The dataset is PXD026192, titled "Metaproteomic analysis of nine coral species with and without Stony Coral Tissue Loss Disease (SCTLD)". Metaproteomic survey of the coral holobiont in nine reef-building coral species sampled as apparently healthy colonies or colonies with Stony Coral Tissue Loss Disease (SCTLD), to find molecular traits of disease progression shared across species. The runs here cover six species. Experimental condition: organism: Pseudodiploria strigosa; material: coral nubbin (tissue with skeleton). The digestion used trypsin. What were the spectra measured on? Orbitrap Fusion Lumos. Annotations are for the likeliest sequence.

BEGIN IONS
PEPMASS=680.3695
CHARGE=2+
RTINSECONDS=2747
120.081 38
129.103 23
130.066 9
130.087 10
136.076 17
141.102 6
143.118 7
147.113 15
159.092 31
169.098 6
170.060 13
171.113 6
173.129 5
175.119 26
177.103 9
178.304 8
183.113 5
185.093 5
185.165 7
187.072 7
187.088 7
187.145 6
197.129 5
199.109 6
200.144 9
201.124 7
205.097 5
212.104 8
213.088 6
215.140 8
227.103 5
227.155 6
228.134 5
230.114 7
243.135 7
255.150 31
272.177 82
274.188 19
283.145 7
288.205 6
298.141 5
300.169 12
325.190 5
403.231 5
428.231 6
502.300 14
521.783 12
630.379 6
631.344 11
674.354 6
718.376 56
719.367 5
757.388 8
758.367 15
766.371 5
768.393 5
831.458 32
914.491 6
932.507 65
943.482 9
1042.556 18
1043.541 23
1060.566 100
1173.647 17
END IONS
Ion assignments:
* 175.119 = y1
* 274.188 = y2
* 403.231 = y3
* 502.300 = y4
* 631.344 = y5
* 718.376 = y6
* 831.458 = y7
* 932.507 = y8
* 1060.566 = y9
* 1173.647 = y10
* 300.169 = b2
* 428.231 = b3
* 914.491 = y8-H2O
* 1042.556 = y9-H2O
* 1043.541 = y9-NH3
* 521.783 = y9-H2O²⁺
* 272.177 = a2
* 173.129 = internal-LS-CO
* 183.113 = internal-LS-H2O
* 187.145 = internal-TL-CO
* 197.129 = internal-TL-H2O
* 201.124 = internal-LS
* 212.104 = internal-QT-H2O
* 215.140 = internal-TL
* 230.114 = internal-QT
* 159.092 = imm W
Shortlist: {"WIQTLSEVEVR": "99%"}
Precursor mass error: +3.7 ppm
Measured neutral mass: 1358.724 Da
Stretches of unproven order: none